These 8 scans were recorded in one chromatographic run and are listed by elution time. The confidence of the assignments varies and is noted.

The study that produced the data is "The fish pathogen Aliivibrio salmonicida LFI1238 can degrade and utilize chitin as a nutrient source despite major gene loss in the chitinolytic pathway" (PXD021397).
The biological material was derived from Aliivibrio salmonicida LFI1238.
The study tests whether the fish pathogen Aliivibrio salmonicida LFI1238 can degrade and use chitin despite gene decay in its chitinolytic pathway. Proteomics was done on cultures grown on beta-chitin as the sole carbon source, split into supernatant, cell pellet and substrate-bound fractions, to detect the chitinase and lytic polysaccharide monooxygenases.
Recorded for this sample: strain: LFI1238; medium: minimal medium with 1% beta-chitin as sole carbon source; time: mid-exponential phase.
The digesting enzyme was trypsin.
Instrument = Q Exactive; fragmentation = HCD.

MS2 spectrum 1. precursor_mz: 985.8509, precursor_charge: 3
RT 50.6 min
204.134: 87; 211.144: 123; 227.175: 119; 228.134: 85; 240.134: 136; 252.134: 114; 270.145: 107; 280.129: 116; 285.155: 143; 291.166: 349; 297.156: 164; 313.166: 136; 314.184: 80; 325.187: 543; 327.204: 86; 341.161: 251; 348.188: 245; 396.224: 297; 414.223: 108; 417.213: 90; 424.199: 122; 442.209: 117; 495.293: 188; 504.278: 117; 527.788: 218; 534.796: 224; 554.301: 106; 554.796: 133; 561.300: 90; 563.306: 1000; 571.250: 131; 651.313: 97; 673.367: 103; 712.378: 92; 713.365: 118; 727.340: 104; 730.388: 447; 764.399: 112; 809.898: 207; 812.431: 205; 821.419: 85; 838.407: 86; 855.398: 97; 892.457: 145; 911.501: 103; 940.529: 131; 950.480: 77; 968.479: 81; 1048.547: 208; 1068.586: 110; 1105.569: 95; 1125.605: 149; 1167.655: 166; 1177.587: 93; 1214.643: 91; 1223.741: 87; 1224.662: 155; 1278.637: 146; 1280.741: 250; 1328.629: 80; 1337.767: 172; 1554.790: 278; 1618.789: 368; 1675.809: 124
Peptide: [Carbamidomethyl]-KQPATFPLNAVIPGWTEGVQLM[Oxidation]NVGSK
Conf.: 55%
Alternative assignments: K[Carbamidomethyl]QPATFPLNAVIPGWTEGVQLM[Oxidation]NVGSK (20%)
The site of the modification is ambiguous.
Measured neutral mass: 2954.531 Da
Fragment assignments, taking the likeliest candidate: b10++ (563.31) | int PLN (325.19) | b6+ (730.39) | y15+ (1618.79) | y3+ (291.17) | int PLNA (396.22) | y15-CH4SO+ (1554.79) | int PGW (341.16) | b9++ (527.79) | y10+ (1048.55) | y15++ (809.90) | int PLNAV (495.29) | b12+ (1337.77) | b2-NH3+ (297.16) | b10+ (1125.61) | y12+ (1278.64) | y8+ (892.46) | int NAV (285.16) | b10-NH3++ (554.80) | int PGWTE (571.25) | b8+ (940.53) | int PL (211.14) | b6-NH3+ (713.37) | y5+ (504.28) | int PGWT (442.21) | int PAT-H2O (252.13) | y7+ (764.40) | b7++ (414.22) | int PAT (270.15) | b10-H2O++ (554.30) | y6+ (651.31) | y11+ (1177.59) | b6-H2O+ (712.38) | y12-CH4SO+ (1214.64) | int PATF (417.21) | int LN (228.13) | b2+ (314.18)

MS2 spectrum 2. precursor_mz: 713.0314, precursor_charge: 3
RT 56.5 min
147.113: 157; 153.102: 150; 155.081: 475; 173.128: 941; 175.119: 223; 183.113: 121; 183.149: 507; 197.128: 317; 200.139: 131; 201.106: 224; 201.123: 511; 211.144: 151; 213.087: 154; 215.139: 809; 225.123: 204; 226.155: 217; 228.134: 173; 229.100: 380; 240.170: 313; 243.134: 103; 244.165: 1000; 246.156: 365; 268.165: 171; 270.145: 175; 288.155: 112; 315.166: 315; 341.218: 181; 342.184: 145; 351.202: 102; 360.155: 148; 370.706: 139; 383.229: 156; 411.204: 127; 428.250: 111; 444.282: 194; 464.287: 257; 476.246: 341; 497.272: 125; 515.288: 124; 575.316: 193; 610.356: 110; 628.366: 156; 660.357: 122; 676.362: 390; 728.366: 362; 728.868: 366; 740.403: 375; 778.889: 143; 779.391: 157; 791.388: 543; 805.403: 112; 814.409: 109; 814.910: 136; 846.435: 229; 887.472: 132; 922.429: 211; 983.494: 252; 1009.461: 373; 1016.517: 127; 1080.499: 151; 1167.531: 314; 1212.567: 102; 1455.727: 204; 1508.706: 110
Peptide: SISLNIPMISASMDTVTEAR picked at isotope +1
Conf.: 99%
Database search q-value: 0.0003
Protein match: Inosine-5'-monophosphate dehydrogenase (guaB, B6EGZ5)
Taxon: Aliivibrio salmonicida
Measured neutral mass: 2136.072 Da (M+1 peak)
Fragment assignments: a2+ (173.13) | y7+ (791.39) | b2+ (201.12) | y6+ (676.36) | y9+ (1009.46) | y2+ (246.16) | y4+ (476.25) | int SLN (315.17) | y11+ (1167.53) | y1+ (175.12) | y8+ (922.43) | y5+ (575.32) | int LNI (341.22) | b3-H2O+ (270.15) | b6+ (628.37) | b4-H2O+ (383.23) | y10+ (1080.50) | int IPM (342.18) | y19-NH3++ (1016.52) | b5-H2O+ (497.27) | b2-H2O+ (183.11) | b3+ (288.16) | int ISLN (428.25) | b6-H2O+ (610.36) | y14+ (1508.71)

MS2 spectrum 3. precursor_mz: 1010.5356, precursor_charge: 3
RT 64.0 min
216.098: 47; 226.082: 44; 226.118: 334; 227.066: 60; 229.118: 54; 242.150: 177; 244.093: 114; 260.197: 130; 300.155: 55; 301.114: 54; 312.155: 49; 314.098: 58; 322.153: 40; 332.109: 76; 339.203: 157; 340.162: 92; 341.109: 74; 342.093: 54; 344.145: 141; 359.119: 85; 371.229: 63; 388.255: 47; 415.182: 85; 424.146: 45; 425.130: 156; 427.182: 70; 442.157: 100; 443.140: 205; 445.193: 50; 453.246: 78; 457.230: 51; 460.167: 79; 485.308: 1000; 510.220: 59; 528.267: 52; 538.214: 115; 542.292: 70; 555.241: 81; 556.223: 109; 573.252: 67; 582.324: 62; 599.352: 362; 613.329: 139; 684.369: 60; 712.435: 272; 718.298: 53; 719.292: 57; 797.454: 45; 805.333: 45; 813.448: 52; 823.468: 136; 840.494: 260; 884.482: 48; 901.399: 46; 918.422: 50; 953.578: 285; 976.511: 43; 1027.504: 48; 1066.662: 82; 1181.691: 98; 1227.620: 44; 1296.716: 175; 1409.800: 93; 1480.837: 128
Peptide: QDDTLYSIAKDQGIALDDLLQLNPQIK picked at isotope +1
Conf.: 99%
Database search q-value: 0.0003
Protein match: Cell wall lytic enzyme (VSAL_I1622, B6EMC4)
Taxon: Aliivibrio salmonicida
Measured neutral mass: 3028.585 Da (M+1 peak)
Fragment assignments: y4+ (485.31) | y5+ (599.35) | int PQ (226.12) | y8+ (953.58) | y6+ (712.44) | y7+ (840.49) | b4-NH3+ (443.14) | int LQ (242.15) | y11+ (1296.72) | int PQI (339.20) | int LDD (344.15) | y7-NH3+ (823.47) | y2+ (260.20) | y13+ (1480.84) | b2+ (244.09) | b5-NH3+ (556.22) | b4-H2O+ (442.16) | y10+ (1181.69) | y12+ (1409.80) | int NPQ (340.16) | int ALDD (415.18) | b3+ (359.12) | y9+ (1066.66) | b5-H2O+ (555.24) | b4+ (460.17) | int QLNP (453.25) | int DDT (332.11) | b3-H2O+ (341.11) | b5+ (573.25) | y3-NH3+ (371.23) | y5-NH3+ (582.32) | b2-NH3+ (227.07) | int DDT-H2O (314.10) | b6-NH3+ (719.29) | int ALD (300.16) | int DQG (301.11) | int LD (229.12) | b3-NH3+ (342.09) | b6-H2O+ (718.30) | int LDDL (457.23) | b8-H2O+ (918.42) | int DDTL (445.19) | y3+ (388.26) | a2+ (216.10) | b7-H2O+ (805.33) | b2-H2O+ (226.08)

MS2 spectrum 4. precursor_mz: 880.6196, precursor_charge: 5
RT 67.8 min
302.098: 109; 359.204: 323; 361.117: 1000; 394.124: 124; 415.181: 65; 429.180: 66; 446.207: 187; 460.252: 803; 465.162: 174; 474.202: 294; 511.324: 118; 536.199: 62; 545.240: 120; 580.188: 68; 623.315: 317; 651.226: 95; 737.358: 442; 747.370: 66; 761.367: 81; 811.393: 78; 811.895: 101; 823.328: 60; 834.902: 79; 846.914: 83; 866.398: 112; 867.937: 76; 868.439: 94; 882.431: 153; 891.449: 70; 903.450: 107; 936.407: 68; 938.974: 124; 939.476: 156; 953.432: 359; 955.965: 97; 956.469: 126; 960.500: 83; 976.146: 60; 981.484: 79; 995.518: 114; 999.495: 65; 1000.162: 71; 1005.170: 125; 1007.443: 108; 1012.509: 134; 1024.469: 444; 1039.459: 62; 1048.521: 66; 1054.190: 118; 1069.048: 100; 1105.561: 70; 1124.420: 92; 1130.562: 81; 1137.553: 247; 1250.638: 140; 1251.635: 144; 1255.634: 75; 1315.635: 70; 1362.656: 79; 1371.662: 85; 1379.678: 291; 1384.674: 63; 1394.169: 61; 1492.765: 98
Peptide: DMNIADYDADLFAAIQEETVRQEEHIELIASENYTSPR picked at isotope +2
Conf.: 98%
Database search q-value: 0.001
Protein match: Serine hydroxymethyltransferase (glyA, B6EHX0)
Taxon: Aliivibrio salmonicida
Measured neutral mass: 4398.062 Da (M+2 peak)
Fragment assignments: b3+ (361.12) | y4+ (460.25) | y9+ (1024.47) | y6+ (737.36) | y8+ (953.43) | y3+ (359.20) | y5+ (623.32) | b4+ (474.20) | y12+ (1379.68) | y10+ (1137.55) | a4+ (446.21) | int ADYD (465.16) | y11+ M+1 (1251.64) | y11+ (1250.64) | y26+++ (1005.17) | int DYD (394.12) | b5+ (545.24) | y27+++ (1054.19) | y7+ (866.40) | int DAD (302.10) | y9-NH3+ (1007.44) | y13+ (1492.77) | b10+ (1124.42) | y25+++ (981.48) | y12-NH3+ (1362.66) | y22++ (1315.64) | y8-NH3+ (936.41) | int DADL (415.18) | b7+ (823.33)

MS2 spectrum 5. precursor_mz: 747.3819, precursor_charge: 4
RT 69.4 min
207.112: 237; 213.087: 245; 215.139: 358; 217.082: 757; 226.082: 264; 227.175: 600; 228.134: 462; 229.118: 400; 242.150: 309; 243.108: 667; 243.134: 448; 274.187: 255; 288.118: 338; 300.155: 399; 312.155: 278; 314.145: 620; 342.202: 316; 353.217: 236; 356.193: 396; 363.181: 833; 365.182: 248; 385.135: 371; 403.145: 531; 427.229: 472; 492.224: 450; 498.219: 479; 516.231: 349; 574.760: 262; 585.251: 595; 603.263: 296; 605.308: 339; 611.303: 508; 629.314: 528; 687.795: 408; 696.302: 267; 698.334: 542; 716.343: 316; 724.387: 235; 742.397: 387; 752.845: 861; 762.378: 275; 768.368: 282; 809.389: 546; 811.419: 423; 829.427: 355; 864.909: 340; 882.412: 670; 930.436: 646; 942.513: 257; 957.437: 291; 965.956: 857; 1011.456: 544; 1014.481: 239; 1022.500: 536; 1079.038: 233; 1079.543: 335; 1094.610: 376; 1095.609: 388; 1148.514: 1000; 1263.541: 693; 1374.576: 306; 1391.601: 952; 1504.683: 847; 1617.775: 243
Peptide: SISEADLLLIANQIIQDHENYLEGMR picked at isotope +1
Conf.: 99%
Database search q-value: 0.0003
Protein match: Protein YciN (VSAL_I1162, B6EJI4)
Taxon: Aliivibrio salmonicida
Measured neutral mass: 2985.498 Da (M+1 peak)
Fragment assignments: y9+ (1148.51) | y11+ (1391.60) | y12++ (752.85) | y16++ (965.96) | y12+ (1504.68) | y3+ (363.18) | int SE (217.08) | y10+ (1263.54) | y7+ (882.41) | int NQ (243.11) | y15++ (930.44) | int ANQ (314.15) | int LL (227.18) | b6-H2O+ (585.25) | y13++ (809.39) | y8+ (1011.46) | b7-H2O+ (698.33) | y17++ (1022.50) | int SEAD (403.15) | int IANQ (427.23) | y4+ (492.22) | int LE (243.13) | b8-H2O+ (811.42) | y11-NH3++ (687.80) | int DL (229.12) | int ADL (300.16) | int NQI (356.19) | int LE-CO (215.14) | b8+ (829.43) | y14-NH3++ (864.91) | y5+ (605.31) | int SEA (288.12) | y18++ M+1 (1079.54) | int DLL (342.20) | b7+ (716.34) | int QI (242.15) | y11-NH3+ (1374.58) | b6+ (603.26) | y16-NH3++ (957.44) | y6+ (768.37) | y11++ (696.30) | y9++ (574.76) | b9+ (942.51) | y13+ (1617.78) | y18++ (1079.04)

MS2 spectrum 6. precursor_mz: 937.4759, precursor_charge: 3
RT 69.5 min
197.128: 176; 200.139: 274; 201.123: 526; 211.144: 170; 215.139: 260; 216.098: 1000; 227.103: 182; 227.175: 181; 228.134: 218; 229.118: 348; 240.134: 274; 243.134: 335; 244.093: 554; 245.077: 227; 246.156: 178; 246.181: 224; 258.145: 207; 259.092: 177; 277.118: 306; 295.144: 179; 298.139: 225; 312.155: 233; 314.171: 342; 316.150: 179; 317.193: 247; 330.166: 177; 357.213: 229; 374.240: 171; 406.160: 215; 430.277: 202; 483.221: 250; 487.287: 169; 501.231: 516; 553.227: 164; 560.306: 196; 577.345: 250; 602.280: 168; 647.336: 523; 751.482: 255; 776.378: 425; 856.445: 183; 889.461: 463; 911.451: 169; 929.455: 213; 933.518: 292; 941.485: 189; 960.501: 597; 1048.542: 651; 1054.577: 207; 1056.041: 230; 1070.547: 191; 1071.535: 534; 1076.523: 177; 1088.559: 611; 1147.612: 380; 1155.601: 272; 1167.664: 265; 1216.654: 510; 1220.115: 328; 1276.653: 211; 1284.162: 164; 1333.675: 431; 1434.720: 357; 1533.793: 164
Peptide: [Carbamidomethyl]-DAKETVEVFFEEIKQALESGEQVK
Conf.: 50%
Alternative assignments: D[Carbamidomethyl]AKETVEVFFEEIKQALESGEQVK (10%); DAK[Carbamidomethyl]ETVEVFFEEIKQALESGEQVK (5%)
The site of the modification is ambiguous.
Measured neutral mass: 2809.406 Da
Fragment assignments, taking the likeliest candidate: a2+ (216.10) | y10+ (1088.56) | y9+ (960.50) | b2+ (244.09) | y10-NH3+ (1071.54) | int TV (201.12) | y6+ (647.34) | b4+ (501.23) | y11+ (1216.65) | y8+ (889.46) | y7+ (776.38) | int VE (229.12) | int ALE (314.17) | int EI (243.13) | y21++ (1220.12) | int FE (277.12) | int KE-H2O (240.13) | int AK (200.14) | y20++ (1155.60) | int EI-CO (215.14) | b4-H2O+ (483.22) | int ETV-H2O (312.16) | y3-NH3+ (357.21) | y2+ (246.18) | int QV (228.13) | int FEE (406.16) | b8+ (929.46) | int KE (258.15) | y5+ (560.31) | y10-H2O+ (1070.55) | y16++ (941.49) | y22+++ (856.45) | int FF (295.14) | int ETV (330.17) | b9+ (1076.52) | int EE (259.09) | y3+ (374.24) | b8-H2O+ (911.45) | b5+ (602.28) | y22++ (1284.16) | int FFEE (553.23)

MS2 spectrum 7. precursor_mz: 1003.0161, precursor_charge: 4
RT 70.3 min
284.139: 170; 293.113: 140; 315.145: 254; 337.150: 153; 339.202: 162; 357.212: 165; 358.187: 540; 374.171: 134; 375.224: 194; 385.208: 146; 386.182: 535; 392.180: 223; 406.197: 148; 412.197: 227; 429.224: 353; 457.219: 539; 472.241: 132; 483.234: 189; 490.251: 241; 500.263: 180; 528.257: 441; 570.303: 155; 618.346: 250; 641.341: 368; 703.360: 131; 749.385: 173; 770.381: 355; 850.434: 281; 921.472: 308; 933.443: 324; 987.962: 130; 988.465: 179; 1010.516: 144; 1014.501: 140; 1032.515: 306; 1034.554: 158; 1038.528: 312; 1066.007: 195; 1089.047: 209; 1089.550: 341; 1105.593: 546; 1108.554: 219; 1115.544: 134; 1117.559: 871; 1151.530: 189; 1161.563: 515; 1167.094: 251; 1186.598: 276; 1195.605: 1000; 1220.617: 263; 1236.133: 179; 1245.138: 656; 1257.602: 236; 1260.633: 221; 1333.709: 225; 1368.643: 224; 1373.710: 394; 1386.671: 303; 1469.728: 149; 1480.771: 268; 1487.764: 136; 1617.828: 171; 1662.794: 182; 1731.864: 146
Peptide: AAGWAALEYVEVGSIVGVGTGSTVNHFIDALATMKDDIK picked at isotope +3
Conf.: 99%
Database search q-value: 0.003
Protein match: Ribose-5-phosphate isomerase A (rpiA, B6EKP6)
Taxon: Aliivibrio salmonicida
Measured neutral mass: 4008.035 Da (M+3 peak)
Fragment assignments: y23++ (1195.61) | y21++ (1117.56) | y24++ (1245.14) | y10+ (1105.59) | a4+ (358.19) | b5+ (457.22) | b4+ (386.18) | b11+ (1161.56) | b6+ (528.26) | y27++ (1373.71) | b7+ (641.34) | b8+ (770.38) | a5+ (429.22) | y20++ M+1 (1089.55) | b9+ (933.44) | y19++ (1038.53) | y8+ (921.47) | b10+ (1032.52) | b14-H2O+ (1386.67) | y7+ (850.43) | y23-H2O++ (1186.60) | y13+ (1480.77) | y11+ (1220.62) | int AGW (315.15) | y22++ (1167.09) | y5+ (618.35) | y4+ (490.25) | y12+ (1333.71) | int EYV (392.18) | b12+ (1260.63) | y21-H2O++ (1108.55) | y20++ (1089.05) | y3+ (375.22) | a6+ (500.26) | y24-H2O++ (1236.13) | y6+ (749.39) | y14+ (1617.83) | y3-H2O+ (357.21) | y9+ (1034.55) | int LEY (406.20) | int AALE (385.21) | y15+ (1731.86) | int EY (293.11) | b10-H2O+ (1014.50) | y29++ (1487.76) | int EYV-H2O (374.17) | y4-H2O+ (472.24)

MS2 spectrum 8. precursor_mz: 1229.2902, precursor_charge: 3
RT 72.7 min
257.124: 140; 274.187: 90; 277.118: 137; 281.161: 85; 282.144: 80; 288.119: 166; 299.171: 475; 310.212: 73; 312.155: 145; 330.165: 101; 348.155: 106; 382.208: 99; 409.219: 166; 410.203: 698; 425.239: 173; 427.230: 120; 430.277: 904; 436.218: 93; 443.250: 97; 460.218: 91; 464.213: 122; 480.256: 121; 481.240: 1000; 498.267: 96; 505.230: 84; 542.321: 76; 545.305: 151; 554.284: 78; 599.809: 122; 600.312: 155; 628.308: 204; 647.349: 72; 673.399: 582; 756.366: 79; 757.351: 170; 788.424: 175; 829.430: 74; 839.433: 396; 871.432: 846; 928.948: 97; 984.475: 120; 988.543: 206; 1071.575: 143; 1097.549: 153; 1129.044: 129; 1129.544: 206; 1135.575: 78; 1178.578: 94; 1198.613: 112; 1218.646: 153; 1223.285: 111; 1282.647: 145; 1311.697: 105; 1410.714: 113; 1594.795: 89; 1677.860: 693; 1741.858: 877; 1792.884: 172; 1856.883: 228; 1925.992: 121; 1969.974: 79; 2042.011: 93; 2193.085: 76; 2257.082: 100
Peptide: QIGQAFELDLTLVSEAIDPSFQFM[Oxidation]SLDKDGVVR picked at isotope +1
Conf.: 99%
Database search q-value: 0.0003
Protein match: Phosphoglucomutase (pgm, B6EHM4)
Taxon: Aliivibrio salmonicida
Measured neutral mass: 3684.849 Da (M+1 peak)
Fragment assignments: b5-NH3+ (481.24) | y4+ (430.28) | y15+ (1741.86) | y15++ (871.43) | b4-NH3+ (410.20) | y15-CH4SO+ (1677.86) | y6+ (673.40) | b3+ (299.17) | y15-CH4SO++ (839.43) | y16+ (1856.88) | y9+ (988.54) | y20++ M+1 (1129.54) | b6-NH3+ (628.31) | y7+ (788.42) | y16-CH4SO+ (1792.88) | b7-NH3+ (757.35) | int SEA (288.12) | b4-H2O+ (409.22) | y11-CH4SO+ (1218.65) | y5+ (545.31) | y11+ (1282.65) | int DLT-H2O (312.16) | y10-CH4SO+ (1071.58) | int GQA (257.12) | int FE (277.12) | y20++ (1129.04) | b5-H2O+ (480.26) | b18-H2O+ (1925.99) | b9-H2O+ (984.48) | b4+ (427.23) | y12+ (1410.71) | b11-H2O+ (1198.61) | parent-NH3+++ (1223.29) | int AFE (348.16) | b12-H2O+ (1311.70) | int DLT (330.17) | y20+ (2257.08) | y16++ (928.95) | int LDLT (443.25) | b5+ (498.27) | y21++ (1178.58) | int PSFQ (460.22) | y2+ (274.19) | b3-H2O+ (281.16) | int FELD (505.23) | b3-NH3+ (282.14) | b7-H2O+ (756.37) | y17+ (1969.97) | y10+ (1135.58) | y20-CH4SO+ (2193.09)